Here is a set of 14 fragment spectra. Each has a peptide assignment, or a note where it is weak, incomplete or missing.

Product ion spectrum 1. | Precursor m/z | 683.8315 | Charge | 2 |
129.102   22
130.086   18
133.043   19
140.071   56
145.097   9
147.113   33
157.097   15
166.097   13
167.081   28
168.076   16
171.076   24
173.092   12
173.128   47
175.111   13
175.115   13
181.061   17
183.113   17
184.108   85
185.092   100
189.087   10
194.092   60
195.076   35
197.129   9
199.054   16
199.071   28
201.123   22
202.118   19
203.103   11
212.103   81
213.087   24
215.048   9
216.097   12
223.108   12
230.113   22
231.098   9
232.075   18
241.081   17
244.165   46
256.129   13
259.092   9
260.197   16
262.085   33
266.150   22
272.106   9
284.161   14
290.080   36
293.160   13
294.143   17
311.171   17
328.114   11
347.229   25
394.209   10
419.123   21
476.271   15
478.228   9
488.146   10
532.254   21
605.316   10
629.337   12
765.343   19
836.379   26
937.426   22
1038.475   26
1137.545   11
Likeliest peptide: QTVTTAC(cam)EESLK
Posterior probability: 99%
Competing matches: none found
Elemental formula: C55H95N15O23S; Error: +2.8 ppm; Backbone bonds with an ion: 10 of 11; Observed mass: 1365.648 Da
Fragment assignments: y1-H2O 129.102, y1-NH3 130.086, immonium C(cam) 133.043, y1 147.113, a2 202.118, b2-H2O 212.103, b2-NH3 213.087, b2 230.113, y2 260.197, b3-H2O 311.171, y3 347.229, int(C(cam)EE) 419.123, y4 476.271, y5 605.316, y6 765.343, y7 836.379, y8 937.426, y9 1038.475, y10 1137.545

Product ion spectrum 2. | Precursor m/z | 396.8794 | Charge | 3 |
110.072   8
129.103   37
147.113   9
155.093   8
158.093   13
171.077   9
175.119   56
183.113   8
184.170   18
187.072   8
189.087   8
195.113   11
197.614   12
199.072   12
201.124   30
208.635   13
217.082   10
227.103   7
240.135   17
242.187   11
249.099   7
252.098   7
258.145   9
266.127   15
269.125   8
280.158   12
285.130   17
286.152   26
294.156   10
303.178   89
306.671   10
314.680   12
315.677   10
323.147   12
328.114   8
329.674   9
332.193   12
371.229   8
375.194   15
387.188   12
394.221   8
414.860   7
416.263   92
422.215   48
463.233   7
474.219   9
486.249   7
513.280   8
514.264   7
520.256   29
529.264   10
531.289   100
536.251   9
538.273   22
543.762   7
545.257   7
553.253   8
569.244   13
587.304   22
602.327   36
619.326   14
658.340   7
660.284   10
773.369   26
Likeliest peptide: LKESEADLQR
Posterior probability: 99%
Competing matches: none found
Elemental formula: C49H85N15O19; Error: +1.5 ppm; Backbone bonds with an ion: 8 of 9; Observed mass: 1187.616 Da
Fragment assignments: y1-NH3 158.093, y1 175.119, int(AD) 187.072, int(ES-CO) 189.087, int(ES-H2O) 199.072, y3++ 208.635, int(ES) 217.082, int(KE-H2O) 240.135, b2 242.187, int(KE) 258.145, y2-NH3 286.152, b5++ 294.156, y2 303.178, b6++ 329.674, b3 371.229, b7++ 387.188, y3 416.263, int(KESE) 474.219, y4-H2O 513.280, y4-NH3 514.264, y9-H2O++ 529.264, y4 531.289, y9++ 538.273, b5 587.304, y5 602.327, b6 658.340, b7 773.369

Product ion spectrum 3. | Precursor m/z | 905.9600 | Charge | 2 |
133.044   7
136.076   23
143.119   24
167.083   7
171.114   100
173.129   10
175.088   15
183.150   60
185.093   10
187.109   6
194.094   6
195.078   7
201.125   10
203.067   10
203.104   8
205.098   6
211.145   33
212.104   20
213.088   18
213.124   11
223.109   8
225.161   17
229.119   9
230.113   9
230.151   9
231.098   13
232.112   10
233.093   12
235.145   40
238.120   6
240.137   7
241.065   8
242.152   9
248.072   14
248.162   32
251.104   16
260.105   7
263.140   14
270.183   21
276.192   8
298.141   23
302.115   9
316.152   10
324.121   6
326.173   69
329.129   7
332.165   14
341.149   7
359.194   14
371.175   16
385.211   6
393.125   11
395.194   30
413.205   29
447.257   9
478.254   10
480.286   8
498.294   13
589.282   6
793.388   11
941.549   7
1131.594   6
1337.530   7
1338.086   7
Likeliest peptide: VAVYSC(cam)PLDSLQTETK
Posterior probability: 90%
Competing matches: none found
Elemental formula: C78H127N19O28S; Error: +13.0 ppm; Backbone bonds with an ion: 5 of 15; Observed mass: 1809.905 Da
Fragment assignments: immonium C(cam) 133.044, immonium Y 136.076, a2 143.119, b2 171.114, y2-H2O 230.151, y2 248.162, b3 270.183, int(LDS-H2O) 298.141, int(LDS) 316.152, int(PLD) 326.173, y3-H2O 359.194, int(C(cam)PL) 371.175, int(PLDS) 413.205, y4 478.254, y5-NH3 589.282, y10 1131.594

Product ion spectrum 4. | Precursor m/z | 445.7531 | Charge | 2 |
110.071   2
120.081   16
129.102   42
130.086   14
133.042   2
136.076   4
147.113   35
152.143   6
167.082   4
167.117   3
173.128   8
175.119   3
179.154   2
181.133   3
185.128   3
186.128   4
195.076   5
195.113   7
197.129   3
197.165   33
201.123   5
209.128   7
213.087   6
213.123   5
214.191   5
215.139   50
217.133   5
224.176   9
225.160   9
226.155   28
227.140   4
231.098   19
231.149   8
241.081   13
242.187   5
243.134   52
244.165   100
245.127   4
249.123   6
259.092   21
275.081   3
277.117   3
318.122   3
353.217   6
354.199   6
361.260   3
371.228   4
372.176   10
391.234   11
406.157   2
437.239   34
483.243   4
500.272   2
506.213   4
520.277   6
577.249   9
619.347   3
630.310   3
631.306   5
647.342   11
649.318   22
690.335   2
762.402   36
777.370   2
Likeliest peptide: KLEEFPK
Posterior probability: 99%
Competing matches: none found
Elemental formula: C42H67N9O12; Error: +0.8 ppm; Backbone bonds with an ion: 6 of 6; Observed mass: 889.492 Da
Fragment assignments: immonium F 120.081, y1-H2O 129.102, y1-NH3 130.086, y1 147.113, a2 214.191, int(LE-CO) 215.139, int(FP-CO) 217.133, b2-H2O 224.176, b2-NH3 225.160, y2-H2O 226.155, y2-NH3 227.140, int(EE-CO) 231.098, int(EE-H2O) 241.081, b2 242.187, int(LE) 243.134, y2 244.165, int(FP) 245.127, int(EF-CO) 249.123, int(EE) 259.092, int(EF) 277.117, b3-H2O 353.217, b3-NH3 354.199, b3 371.228, int(LEE) 372.176, y3 391.234, precursor-NH3++ 437.239, b4-NH3 483.243, b4 500.272, y4 520.277, a5 619.347, b5-NH3 630.310, y5-H2O 631.306, b5 647.342, y5 649.318, y6 762.402

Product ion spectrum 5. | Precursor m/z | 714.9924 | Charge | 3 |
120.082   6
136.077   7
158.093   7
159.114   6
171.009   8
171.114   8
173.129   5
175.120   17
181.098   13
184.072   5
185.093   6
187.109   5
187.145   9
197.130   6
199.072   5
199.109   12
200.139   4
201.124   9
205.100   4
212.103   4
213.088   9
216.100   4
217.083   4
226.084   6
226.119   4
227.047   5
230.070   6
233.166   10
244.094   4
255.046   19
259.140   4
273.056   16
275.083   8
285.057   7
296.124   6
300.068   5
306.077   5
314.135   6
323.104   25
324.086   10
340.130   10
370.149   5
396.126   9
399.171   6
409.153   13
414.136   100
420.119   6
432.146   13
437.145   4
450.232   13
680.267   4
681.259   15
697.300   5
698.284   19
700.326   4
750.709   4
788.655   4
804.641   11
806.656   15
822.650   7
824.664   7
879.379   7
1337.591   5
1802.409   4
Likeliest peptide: IFDPTMSVC(cam)NVENADSSTR
Posterior probability: 60%
Competing matches: none found
Observed mass: 2141.955 Da
Fragment assignments: immonium F 120.082, y1-NH3 158.093, y1 175.120, a2 233.166, y2-NH3 259.140, y4 450.232, y8 879.379

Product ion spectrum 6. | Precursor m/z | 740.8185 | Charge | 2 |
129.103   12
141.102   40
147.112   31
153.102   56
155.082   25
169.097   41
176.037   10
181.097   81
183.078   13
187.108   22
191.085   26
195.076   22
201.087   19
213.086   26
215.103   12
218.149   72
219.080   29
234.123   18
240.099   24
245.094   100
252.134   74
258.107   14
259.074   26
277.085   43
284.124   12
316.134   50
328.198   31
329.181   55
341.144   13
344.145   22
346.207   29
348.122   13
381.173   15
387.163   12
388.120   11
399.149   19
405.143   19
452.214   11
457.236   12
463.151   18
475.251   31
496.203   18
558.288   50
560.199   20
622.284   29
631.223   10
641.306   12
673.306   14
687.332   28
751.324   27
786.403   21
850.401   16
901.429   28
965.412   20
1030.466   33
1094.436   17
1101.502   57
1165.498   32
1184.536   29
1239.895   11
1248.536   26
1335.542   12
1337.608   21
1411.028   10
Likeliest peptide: APM(ox)AEDVEM(ox)EQAK
Posterior probability: 99%
Competing matches: none found
Elemental formula: C59H97N15O25S2; Error: +0.2 ppm; Backbone bonds with an ion: 11 of 12; Observed mass: 1479.622 Da
Fragment assignments: y1-H2O 129.103, a2 141.102, y1 147.112, b2 169.097, y2 218.149, b3-CH4SO 252.134, b3 316.134, y3-H2O 328.198, y3-NH3 329.181, int(EDV) 344.145, y3 346.207, int(M(ox)AE) 348.122, b4 387.163, int(M(ox)EQ) 405.143, b5-CH4SO 452.214, y4-H2O 457.236, int(M(ox)AED) 463.151, y4 475.251, y5-CH4SO 558.288, int(PM(ox)AED) 560.199, y5 622.284, y6-CH4SO 687.332, y6 751.324, y7 850.401, y8 965.412, y9-CH4SO 1030.466, y10-CH4SO 1101.502, y10 1165.498, y11-CH4SO 1248.536

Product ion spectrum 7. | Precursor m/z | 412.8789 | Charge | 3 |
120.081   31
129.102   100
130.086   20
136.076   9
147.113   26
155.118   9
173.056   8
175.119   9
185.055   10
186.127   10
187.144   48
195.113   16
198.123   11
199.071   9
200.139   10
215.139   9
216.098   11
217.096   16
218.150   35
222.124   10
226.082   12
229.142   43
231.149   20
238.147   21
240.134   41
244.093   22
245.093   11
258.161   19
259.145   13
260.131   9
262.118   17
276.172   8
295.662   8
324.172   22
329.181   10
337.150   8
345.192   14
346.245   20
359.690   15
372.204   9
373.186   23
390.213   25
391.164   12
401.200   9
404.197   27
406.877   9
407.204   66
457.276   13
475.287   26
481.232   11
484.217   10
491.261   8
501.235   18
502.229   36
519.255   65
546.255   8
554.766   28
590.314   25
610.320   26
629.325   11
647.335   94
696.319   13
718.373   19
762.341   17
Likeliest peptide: KFNEAGDEKAK
Posterior probability: 99%
Competing matches: none found
Elemental formula: C53H85N15O19; Error: +0.2 ppm; Backbone bonds with an ion: 10 of 10; Observed mass: 1235.615 Da
Fragment assignments: immonium F 120.081, y1-H2O 129.102, y1-NH3 130.086, y1 147.113, int(GD) 173.056, y2-H2O 200.139, int(NE-CO) 216.098, y2 218.150, int(NE-H2O) 226.082, y4-H2O++ 229.142, y4++ 238.147, int(NE) 244.093, b2-H2O 258.161, b2-NH3 259.145, b4++ 260.131, int(FN) 262.118, b2 276.172, y5++ 295.662, y6++ 324.172, int(EKA) 329.181, y3 346.245, y7++ 359.690, b3-H2O 372.204, b3-NH3 373.186, b3 390.213, int(FNE) 391.164, precursor-H2O+++ 406.877, precursor-NH3+++ 407.204, y4-H2O 457.276, y4 475.287, y9++ 481.232, a4 491.261, b9-H2O++ 501.235, b4-NH3 502.229, b4 519.255, y10-NH3++ 546.255, y10++ 554.766, y5 590.314, y6-H2O 629.325, y6 647.335, y7 718.373, b7 762.341

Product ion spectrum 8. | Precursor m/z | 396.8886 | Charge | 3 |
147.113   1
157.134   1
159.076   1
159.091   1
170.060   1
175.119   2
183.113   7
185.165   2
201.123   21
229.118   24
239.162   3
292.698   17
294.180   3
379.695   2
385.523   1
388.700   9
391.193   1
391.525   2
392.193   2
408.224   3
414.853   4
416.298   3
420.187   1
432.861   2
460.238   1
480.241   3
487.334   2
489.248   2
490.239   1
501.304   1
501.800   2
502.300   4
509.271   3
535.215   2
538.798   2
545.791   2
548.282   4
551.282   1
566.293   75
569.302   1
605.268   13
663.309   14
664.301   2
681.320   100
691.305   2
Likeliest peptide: DAFRDPALKR
Posterior probability: 90%
Competing matches: none found
Elemental formula: C52H85N17O15; Error: +2.4 ppm; Backbone bonds with an ion: 6 of 9; Observed mass: 1187.644 Da
Fragment assignments: a2 159.076, y1 175.119, y5++ 292.698, y3 416.298, y4 487.334, b4 490.239, y8++ 501.800, b5 605.268

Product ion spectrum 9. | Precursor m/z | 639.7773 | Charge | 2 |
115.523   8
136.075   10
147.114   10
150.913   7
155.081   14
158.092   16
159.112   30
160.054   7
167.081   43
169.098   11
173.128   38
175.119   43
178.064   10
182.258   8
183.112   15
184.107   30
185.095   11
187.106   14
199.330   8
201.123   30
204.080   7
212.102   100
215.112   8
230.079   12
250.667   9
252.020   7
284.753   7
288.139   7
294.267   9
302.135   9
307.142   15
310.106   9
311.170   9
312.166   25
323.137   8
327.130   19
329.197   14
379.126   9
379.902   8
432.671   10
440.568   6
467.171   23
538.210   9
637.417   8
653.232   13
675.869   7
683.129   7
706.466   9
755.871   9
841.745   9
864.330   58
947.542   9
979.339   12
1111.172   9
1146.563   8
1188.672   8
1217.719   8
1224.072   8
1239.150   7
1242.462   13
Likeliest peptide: LSVDPNDAC(cam)C(cam)K
Posterior probability: 99%
Competing matches: none found
Elemental formula: C50H83N15O20S2; Error: +1.6 ppm; Backbone bonds with an ion: 7 of 10; Observed mass: 1277.540 Da
Fragment assignments: y1 147.114, a2 173.128, b2-H2O 183.112, b2 201.123, int(SVD) 302.135, y2 307.142, int(DPN) 327.130, y7++ 432.671, y3 467.171, y4 538.210, y5 653.232, y7 864.330

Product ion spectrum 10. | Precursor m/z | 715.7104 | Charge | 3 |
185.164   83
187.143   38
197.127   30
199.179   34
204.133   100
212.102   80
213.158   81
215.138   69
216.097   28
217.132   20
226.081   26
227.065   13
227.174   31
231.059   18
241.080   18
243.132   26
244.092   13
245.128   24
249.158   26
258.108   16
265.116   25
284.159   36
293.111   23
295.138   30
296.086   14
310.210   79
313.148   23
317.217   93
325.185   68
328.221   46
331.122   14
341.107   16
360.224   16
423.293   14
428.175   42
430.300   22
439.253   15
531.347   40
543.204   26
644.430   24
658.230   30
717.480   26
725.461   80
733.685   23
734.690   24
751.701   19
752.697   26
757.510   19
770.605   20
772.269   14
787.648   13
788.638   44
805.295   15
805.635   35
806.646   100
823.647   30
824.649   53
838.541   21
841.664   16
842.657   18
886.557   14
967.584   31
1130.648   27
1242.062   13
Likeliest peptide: VIFPSQDDDNQELITIIGK
Posterior probability: 99%
Competing matches: none found
Elemental formula: C95H153N23O33; Error: +4.3 ppm; Backbone bonds with an ion: 9 of 18; Observed mass: 2144.109 Da
Fragment assignments: a2 185.164, y2 204.133, b2 213.158, int(PSQ-H2O) 295.138, int(LIT-H2O) 310.210, int(PSQ) 313.148, y3 317.217, int(LIT) 328.221, int(SQD) 331.122, b3 360.224, int(PSQD) 428.175, y4 430.300, y5 531.347, int(PSQDD) 543.204, y6 644.430, int(PSQDDD) 658.230, y7 757.510, y8 886.557

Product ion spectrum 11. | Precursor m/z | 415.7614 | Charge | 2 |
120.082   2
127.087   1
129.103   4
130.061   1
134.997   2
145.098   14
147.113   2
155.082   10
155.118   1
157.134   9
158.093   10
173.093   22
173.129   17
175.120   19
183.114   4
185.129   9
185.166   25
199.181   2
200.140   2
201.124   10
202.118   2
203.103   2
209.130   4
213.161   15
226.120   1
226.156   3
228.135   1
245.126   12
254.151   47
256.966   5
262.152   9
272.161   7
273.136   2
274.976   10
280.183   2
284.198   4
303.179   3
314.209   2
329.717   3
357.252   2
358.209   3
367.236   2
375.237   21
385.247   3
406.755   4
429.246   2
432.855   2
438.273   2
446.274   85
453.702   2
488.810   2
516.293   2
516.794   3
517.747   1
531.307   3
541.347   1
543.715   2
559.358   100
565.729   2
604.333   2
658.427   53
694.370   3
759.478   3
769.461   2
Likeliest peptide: ATVLALSR
Posterior probability: 99%
Competing matches: none found
Elemental formula: C36H67N11O11; Error: +7.3 ppm; Backbone bonds with an ion: 7 of 7; Observed mass: 829.508 Da
Fragment assignments: a2 145.098, b2-H2O 155.082, int(LA-CO) 157.134, y1-NH3 158.093, b2 173.093, int(TV-CO) 173.129, y1 175.120, int(TV-H2O) 183.114, int(LA) 185.129, int(VL-CO) 185.166, int(TV) 201.124, int(VL) 213.161, y2-NH3 245.126, b3-H2O 254.151, y2 262.152, b3 272.161, y5++ 280.183, int(VLA) 284.198, int(TVL) 314.209, y6++ 329.717, a4 357.252, y3-NH3 358.209, b4-H2O 367.236, y3 375.237, b4 385.247, precursor-H2O++ 406.755, y4-NH3 429.246, b5-H2O 438.273, y4 446.274, y5-H2O 541.347, y5 559.358, y6 658.427, y7 759.478

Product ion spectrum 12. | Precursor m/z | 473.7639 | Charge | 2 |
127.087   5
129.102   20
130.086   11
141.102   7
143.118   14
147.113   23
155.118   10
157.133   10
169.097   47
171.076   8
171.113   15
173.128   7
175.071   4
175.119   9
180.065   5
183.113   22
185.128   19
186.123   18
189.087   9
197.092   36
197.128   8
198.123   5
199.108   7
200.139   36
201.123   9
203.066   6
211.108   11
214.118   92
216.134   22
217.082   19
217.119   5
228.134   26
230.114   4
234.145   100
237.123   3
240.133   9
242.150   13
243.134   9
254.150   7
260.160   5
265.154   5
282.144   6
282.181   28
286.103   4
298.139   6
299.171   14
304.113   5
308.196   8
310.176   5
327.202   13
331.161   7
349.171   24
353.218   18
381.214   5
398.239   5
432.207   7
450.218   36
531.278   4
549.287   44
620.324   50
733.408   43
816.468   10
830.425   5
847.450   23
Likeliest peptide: VNLAVTDSK
Posterior probability: 99%
Competing matches: none found
Elemental formula: C40H71N11O15; Error: +0.1 ppm; Backbone bonds with an ion: 8 of 8; Observed mass: 945.513 Da
Fragment assignments: y1-H2O 129.102, y1-NH3 130.086, int(AV-CO) 143.118, y1 147.113, int(LA-CO) 157.133, int(AV) 171.113, int(VT-CO) 173.128, int(DS-CO) 175.071, int(VT-H2O) 183.113, int(LA) 185.128, a2 186.123, int(TD-CO) 189.087, b2-NH3 197.092, int(NL-CO) 200.139, int(VT) 201.123, int(DS) 203.066, b2 214.118, y2-H2O 216.134, int(TD) 217.082, y2-NH3 217.119, int(NL) 228.134, y2 234.145, int(TDS-H2O) 286.103, int(NLA) 299.171, int(TDS) 304.113, b3-NH3 310.176, b3 327.202, y3-H2O 331.161, y3 349.171, b4-NH3 381.214, b4 398.239, y4-H2O 432.207, y4 450.218, y5-H2O 531.278, y5 549.287, y6 620.324, y7 733.408, y8-NH3 830.425, y8 847.450

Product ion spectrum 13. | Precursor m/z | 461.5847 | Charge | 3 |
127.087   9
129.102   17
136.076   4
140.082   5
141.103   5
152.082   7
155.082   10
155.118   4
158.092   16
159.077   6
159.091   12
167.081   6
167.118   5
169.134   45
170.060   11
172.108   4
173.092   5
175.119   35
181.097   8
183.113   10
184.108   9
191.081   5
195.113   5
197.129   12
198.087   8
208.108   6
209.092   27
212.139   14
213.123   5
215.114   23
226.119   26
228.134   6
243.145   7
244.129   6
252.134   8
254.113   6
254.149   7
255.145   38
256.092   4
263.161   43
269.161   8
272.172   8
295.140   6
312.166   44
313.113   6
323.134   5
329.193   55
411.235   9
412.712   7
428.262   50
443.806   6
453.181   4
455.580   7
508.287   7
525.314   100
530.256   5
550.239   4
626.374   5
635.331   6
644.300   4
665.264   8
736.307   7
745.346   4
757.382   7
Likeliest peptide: INKDGTGATPVGPR
Posterior probability: 99%
Competing matches: none found
Elemental formula: C58H99N19O20; Error: +0.6 ppm; Backbone bonds with an ion: 8 of 13; Observed mass: 1381.732 Da
Fragment assignments: int(GP-CO) 127.087, int(GP) 155.082, y1-NH3 158.092, int(GT) 159.077, int(PV-CO) 169.134, int(AT) 173.092, y1 175.119, int(PV) 197.129, b2 228.134, int(NK) 243.145, int(KD) 244.129, int(PVG) 254.149, y2-NH3 255.145, y5++ 263.161, y2 272.172, y3-NH3 312.166, y3 329.193, y4-NH3 411.235, y4 428.262, precursor-H2O+++ 455.580, y5-NH3 508.287, y5 525.314, y13++ 635.331, b8 757.382

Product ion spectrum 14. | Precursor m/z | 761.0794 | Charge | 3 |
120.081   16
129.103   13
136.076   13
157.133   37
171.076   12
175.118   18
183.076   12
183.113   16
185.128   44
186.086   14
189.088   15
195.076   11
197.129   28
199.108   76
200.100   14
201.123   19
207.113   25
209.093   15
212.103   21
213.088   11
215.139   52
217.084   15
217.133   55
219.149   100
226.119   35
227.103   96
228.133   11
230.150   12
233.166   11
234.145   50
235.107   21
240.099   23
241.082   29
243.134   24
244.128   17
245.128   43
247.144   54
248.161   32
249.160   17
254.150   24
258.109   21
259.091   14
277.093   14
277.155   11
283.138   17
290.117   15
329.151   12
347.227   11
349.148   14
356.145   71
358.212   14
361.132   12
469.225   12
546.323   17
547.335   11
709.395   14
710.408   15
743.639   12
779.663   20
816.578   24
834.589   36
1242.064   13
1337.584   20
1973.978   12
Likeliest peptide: ALTSGDKPFITAQELYANLTK
Posterior probability: 60%
Competing matches: none found
Observed mass: 2280.216 Da
Fragment assignments: immonium F 120.081, y1-H2O 129.103, immonium Y 136.076, a2 157.133, b2 185.128, y2-H2O 230.150, y2 248.161, y5 546.323, y6 709.395

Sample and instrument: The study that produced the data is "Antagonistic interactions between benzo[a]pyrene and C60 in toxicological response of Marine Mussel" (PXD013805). Taxon: Mytilus galloprovincialis. Marine mussels were exposed for 3 days to benzo[a]pyrene, fullerene (nC60) or mixtures of benzo[a]pyrene with 1 mg/L nC60, against a DMSO vehicle control, to study the interaction of the two contaminants. Label-free shotgun proteomics of digestive gland tissue (3 pooled mussels per replicate) was used alongside DNA damage biomarkers and chemical uptake measurements. The sample: material: digestive gland. Protein cleavage by trypsin. Instrument used: LTQ Orbitrap Velos.